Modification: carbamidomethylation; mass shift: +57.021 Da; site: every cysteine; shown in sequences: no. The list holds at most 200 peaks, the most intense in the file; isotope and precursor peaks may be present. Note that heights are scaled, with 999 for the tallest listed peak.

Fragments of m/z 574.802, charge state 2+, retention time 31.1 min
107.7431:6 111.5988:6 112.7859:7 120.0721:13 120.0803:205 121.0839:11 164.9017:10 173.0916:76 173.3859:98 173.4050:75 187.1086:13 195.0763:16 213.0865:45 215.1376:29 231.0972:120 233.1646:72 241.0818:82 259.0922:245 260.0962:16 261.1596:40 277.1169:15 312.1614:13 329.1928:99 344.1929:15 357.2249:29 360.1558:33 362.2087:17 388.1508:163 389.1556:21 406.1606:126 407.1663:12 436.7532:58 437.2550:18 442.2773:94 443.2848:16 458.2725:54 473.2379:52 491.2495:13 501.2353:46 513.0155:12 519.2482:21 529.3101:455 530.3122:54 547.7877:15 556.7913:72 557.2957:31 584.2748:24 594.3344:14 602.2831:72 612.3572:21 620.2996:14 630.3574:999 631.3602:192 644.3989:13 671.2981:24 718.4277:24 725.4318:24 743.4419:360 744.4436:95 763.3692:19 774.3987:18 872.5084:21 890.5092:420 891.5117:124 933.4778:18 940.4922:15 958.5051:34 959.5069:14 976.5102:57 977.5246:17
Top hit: EEFLTSIRPG
Chance of being right: 99%
Modifications: none
Molecular formula: C51H81N13O17
Monoisotopic mass: 1147.5873 Da
Share of listed intensity explained: 86%
Bonds covered: 7 of 9
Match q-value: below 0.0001
From protein: 30S ribosomal protein S1 (rpsA, A0A0D8FSJ1)
Position in protein: 207-216
Organism: Ferrimicrobium acidiphilum
Termini: one end was not made by the enzyme
Residues whose order the peaks leave open: P9-G10
Labelled peaks:
630.3574 y6
529.3101 y5
890.5092 y8
743.4419 y7
259.0922 b2
120.0803 Imm-F
631.3602 y6 13C
388.1508 b3-H2O
406.1606 b3
891.5117 y8 13C
231.0972 a2
329.1928 y3
744.4436 y7 13C
442.2773 y4
241.0818 b2-H2O
173.0916 y2
233.1646 int(FL-CO)
602.2831 b5-H2O
436.7532 y8-H2O++
976.5102 b8
530.3122 y5 13C
458.2725 int(TSIR)
501.2353 b4-H2O
261.1596 int(FL)
958.5051 b8-H2O
357.2249 int(SIR)
215.1376 int(LT)
725.4318 y7-H2O
389.1556 b3-H2O 13C
519.2482 b4
437.2550 y8-H2O++ 13C
362.2087 int(FLT)
443.2848 y4 13C
260.0962 b2 13C
277.1169 int(EF)
959.5069 b8-H2O 13C
491.2495 a4
407.1663 b3 13C
121.0839 Imm-F 13C

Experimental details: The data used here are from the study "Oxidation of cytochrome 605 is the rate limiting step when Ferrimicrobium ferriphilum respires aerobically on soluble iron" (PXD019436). The sample was sourced from Ferrimicrobium acidiphilum DSM 19497. Experimental condition: run type: fraction series; strain: DSM 19497; material: cells; fraction: basic reverse phase fraction 08. The protein sample was treated with trypsin for digestion. Tandem mass spectra were obtained on Orbitrap Fusion by means of HCD fragmentation.